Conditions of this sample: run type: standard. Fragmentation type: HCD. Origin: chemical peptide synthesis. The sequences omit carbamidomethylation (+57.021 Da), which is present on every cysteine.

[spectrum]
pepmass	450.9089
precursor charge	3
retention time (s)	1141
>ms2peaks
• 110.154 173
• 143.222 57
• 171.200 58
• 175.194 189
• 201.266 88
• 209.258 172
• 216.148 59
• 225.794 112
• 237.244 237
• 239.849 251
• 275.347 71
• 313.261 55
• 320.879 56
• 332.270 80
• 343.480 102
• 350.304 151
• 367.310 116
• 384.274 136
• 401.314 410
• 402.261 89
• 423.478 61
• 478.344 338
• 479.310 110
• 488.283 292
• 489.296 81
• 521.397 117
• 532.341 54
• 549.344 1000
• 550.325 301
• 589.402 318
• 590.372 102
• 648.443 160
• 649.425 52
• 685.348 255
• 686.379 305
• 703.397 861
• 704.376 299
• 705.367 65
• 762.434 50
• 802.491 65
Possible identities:
- HVIQAVNTSPER: uncertain
Observed mass: 1349.705 Da
Annotated peaks: 762.43 is b7